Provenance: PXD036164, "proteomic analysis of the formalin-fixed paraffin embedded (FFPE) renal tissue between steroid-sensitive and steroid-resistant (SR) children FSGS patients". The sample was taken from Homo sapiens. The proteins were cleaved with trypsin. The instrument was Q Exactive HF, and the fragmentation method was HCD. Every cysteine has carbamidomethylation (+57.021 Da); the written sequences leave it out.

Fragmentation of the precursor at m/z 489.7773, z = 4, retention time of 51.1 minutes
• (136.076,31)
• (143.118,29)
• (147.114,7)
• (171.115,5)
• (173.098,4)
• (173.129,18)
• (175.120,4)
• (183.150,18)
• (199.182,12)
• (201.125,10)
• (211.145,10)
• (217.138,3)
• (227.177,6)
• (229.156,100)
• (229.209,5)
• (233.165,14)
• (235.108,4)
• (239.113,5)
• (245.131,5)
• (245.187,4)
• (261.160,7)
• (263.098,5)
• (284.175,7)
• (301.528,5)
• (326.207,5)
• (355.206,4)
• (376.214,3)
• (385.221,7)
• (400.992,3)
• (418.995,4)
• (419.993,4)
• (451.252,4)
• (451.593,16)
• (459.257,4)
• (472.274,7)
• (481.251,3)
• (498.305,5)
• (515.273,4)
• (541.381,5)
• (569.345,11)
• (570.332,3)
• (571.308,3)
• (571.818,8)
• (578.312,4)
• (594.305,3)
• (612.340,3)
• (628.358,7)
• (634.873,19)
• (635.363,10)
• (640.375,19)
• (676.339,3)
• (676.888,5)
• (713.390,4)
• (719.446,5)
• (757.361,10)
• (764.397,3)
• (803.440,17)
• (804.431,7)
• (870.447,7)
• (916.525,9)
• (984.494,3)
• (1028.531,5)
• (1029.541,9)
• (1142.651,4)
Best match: GIVHTQAGYLLYAALTHK
Estimated probability: 99%
Modified residues: none | Elemental formula: C91H142N24O24 | Explained intensity: 26% | Bonds covered: 10 of 17 | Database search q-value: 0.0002 | From protein: Acetyl-coenzyme A synthetase 2-like, mitochondrial (ACSS1, Q9NUB1) | Organism: Homo sapiens | Precursor neutral mass: 1955.080 Da | Stretches of unproven order: G1-I2, V3-G8, Y9-L10
Annotation:
147.114	y1
284.175	y2
385.221	y3
498.305	y4
569.345	y5
640.375	y6
803.440	y7
916.525	y8
171.115	b2
764.397	b8
143.118	a2
136.076	immonium Y